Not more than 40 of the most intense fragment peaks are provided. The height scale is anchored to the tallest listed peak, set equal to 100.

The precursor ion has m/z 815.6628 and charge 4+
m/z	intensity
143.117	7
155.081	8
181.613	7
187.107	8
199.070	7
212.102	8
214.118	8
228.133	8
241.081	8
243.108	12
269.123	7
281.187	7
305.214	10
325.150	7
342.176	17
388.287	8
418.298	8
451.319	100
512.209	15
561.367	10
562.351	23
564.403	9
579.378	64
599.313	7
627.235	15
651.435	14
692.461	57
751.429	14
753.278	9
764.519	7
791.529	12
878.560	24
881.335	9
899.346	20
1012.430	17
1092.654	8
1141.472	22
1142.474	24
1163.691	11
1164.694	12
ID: [Acetyl]-SEPGGGGGEDGSAGLEVSAVQNVADVSVLQK[TMTpro]
Assignment confidence: 60%
Alternative assignments: none
Ions assigned:
- 451.319: y1
- 579.378: y2
- 692.461: y3
- 791.529: y4
- 878.560: y5
- 1092.654: y7
- 1163.691: y8
- 561.367: y2-H2O
- 562.351: y2-NH3
- 241.081: b2-H2O
- 155.081: PG internal
- 187.107: VS internal
- 212.102: PGG internal
- 214.118: NV internal
- 228.133: VQ internal
- 243.108: QN internal
- 269.123: PGGG internal
- 342.176: VQN internal
- 305.214: tag ion
- 1164.694: y8 isotope

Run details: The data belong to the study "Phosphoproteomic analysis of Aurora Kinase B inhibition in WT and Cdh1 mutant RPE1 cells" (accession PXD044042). Organism of origin: Homo sapiens. Protease: trypsin. Spectra were acquired by HCD fragmentation; the instrument was Orbitrap Eclipse.